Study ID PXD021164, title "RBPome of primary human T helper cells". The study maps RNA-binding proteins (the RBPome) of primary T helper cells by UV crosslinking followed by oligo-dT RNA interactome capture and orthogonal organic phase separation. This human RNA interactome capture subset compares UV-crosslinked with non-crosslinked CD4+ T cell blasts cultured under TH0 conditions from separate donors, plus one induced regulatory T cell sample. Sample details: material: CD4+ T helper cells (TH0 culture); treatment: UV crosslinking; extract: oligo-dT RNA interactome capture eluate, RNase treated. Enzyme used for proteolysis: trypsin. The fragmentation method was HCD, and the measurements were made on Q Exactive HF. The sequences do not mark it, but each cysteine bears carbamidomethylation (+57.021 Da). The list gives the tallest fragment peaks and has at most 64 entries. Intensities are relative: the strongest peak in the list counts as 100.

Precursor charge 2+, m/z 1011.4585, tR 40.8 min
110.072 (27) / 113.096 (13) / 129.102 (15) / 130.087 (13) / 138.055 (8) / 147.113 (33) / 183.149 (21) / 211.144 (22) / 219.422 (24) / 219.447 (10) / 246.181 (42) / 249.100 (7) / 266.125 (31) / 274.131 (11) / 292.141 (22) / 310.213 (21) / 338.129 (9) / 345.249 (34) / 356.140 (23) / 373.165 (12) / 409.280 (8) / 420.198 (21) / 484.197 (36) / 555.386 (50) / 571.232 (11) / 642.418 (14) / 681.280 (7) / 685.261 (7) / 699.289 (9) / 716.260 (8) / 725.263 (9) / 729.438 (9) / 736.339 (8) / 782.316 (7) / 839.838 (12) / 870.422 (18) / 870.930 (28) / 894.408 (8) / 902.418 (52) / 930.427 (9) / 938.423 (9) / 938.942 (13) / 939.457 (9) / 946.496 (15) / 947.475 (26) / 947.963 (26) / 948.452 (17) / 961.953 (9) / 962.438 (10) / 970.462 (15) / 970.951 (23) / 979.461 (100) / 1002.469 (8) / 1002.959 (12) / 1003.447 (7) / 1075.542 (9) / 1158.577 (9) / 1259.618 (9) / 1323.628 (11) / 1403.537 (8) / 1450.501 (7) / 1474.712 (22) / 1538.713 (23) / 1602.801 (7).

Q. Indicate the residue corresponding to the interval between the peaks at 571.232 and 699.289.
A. The separation is 128.057, consistent with glutamine (Q) at residue mass 128.059.

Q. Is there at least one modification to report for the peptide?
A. Yes - oxidation on M2 and oxidation on M8.

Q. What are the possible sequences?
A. AM[Oxidation]HQSQTM[Oxidation]EGCSSPIVVK
P(correct): 0.99

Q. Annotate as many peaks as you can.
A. {"prec-CH4SO 2+": 979.461, "y16 2+": 902.418, "y5": 555.386, "y2": 246.181, "b4": 484.197, "y3": 345.249, "y1": 147.113, "int(HQ)": 266.125, "y16-CH4SO 2+ M+1": 870.930, "Imm-H": 110.072, "b3": 356.140, "y14": 1538.713, "b3-CH4SO": 292.141, "y14-CH4SO": 1474.712, "int(PI)": 211.144, "b4-CH4SO": 420.198, "int(PI-CO)": 183.149, "int(PIV)": 310.213, "y16-CH4SO 2+": 870.422, "y9": 946.496, "y1-H2O": 129.102, "y6": 642.418, "y1-NH3": 130.087, "b5": 571.232, "y12": 1323.628, "y11-CH4SO": 1158.577, "b13-H2O 2+": 725.263, "b3-H2O": 338.129, "y10": 1075.542, "b6": 699.289, "b13-CH4SO": 1403.537, "b7-CH4SO": 736.339, "int(PIVV)": 409.280, "b6-H2O": 681.280, "b13-NH3": 1450.501, "b7-H2O": 782.316}